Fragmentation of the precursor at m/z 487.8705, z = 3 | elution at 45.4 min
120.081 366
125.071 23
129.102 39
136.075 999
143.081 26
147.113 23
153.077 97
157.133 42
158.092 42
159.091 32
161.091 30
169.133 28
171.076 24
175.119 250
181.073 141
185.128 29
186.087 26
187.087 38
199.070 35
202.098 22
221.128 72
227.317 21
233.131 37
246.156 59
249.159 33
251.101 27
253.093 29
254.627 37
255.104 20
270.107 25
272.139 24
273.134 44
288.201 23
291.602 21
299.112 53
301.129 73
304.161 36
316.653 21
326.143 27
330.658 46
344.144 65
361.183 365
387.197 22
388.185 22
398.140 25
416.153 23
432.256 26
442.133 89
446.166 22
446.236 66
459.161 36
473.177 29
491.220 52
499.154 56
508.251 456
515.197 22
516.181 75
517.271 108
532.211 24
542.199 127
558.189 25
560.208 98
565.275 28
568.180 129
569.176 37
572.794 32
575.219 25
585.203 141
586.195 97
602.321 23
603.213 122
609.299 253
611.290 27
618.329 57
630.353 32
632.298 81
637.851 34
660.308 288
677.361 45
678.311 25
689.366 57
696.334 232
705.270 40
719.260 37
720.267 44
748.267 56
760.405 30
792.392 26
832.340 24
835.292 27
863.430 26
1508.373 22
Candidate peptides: {"[Carbamyl]-HYDGSYSTFGER": "80%"}
Fragment matches:
imm(F): 120.081
imm(Y): 136.075
a1+: 153.077
y1-NH3+: 158.092
y1+: 175.119
b1+: 181.073
int(SY): 251.101
y4++: 254.627
y2+: 304.161
y3+: 361.183
b3+: 459.161
y4-NH3+: 491.220
y4+: 508.251
b4+: 516.181
a5+: 575.219
b5-H2O+: 585.203
b5+: 603.213
y5+: 609.299
y6-H2O+: 678.311
y6+: 696.334
b6-H2O+: 748.267
b7-H2O+: 835.292

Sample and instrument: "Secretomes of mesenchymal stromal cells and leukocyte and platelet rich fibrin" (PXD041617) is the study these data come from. Species sampled: Homo sapiens. Experimental condition: material: L-PRF conditioned medium; extract: conditioned medium, 3 kDa ultrafiltration. Protease for the digest: trypsin. MS/MS on LTQ Orbitrap Elite, fragmentation by HCD.